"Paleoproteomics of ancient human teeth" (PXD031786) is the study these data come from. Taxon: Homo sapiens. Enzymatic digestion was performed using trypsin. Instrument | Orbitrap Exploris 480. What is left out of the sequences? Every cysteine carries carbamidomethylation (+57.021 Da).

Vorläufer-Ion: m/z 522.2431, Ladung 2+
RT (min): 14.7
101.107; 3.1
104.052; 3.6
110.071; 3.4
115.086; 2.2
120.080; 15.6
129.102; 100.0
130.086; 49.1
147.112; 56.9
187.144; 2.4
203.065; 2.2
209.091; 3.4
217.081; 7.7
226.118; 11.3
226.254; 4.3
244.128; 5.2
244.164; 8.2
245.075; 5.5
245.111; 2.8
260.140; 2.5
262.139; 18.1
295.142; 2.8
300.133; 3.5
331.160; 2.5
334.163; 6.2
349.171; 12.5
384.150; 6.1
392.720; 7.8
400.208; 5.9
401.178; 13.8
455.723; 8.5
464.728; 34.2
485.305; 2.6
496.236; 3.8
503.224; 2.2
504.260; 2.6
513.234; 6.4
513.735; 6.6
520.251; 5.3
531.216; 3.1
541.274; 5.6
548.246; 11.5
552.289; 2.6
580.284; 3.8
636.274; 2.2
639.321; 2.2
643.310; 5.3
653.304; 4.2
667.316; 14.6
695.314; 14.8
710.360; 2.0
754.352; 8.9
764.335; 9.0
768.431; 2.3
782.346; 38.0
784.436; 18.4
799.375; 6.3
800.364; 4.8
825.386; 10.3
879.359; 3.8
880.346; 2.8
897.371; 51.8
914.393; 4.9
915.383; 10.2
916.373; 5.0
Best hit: DERFFSDK (secure)
Mods: none
Error: -0.3 ppm
Intensity explained: 79%
Backbone bonds with an ion: 7 of 7
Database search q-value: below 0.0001
Protein match: Kappa-casein (CSN3, P02668)
Organism: Bos taurus
Precursor neutral mass: 1042.472 Da
Fragment annotation: 129.102 (y1-H2O), 147.112 (y1), 897.371 (b7), 130.086 (y1-NH3), 782.346 (b6), 464.728 (y7²⁺), 262.139 (y2), 120.080 (imm(F)), 695.314 (b5), 667.316 (a5), 401.178 (b3), 349.171 (y3), 548.246 (b4), 764.335 (b6-H2O), 754.352 (a6), 455.723 (y7-H2O²⁺), 217.081 (a2), 513.735 (precursor-H2O²⁺+i), 513.234 (precursor-H2O²⁺), 384.150 (b3-NH3), 400.208 (y6²⁺), 245.075 (b2), 520.251 (a4), 643.310 (y5), 244.128 (y2-H2O), 496.236 (y4), 580.284 (ERFF internal), 879.359 (b7-H2O), 531.216 (b4-NH3), 101.107 (imm(K)), 295.142 (FF internal), 245.111 (y2-NH3), 880.346 (b7-NH3), 331.160 (y3-H2O), 203.065 (SD internal)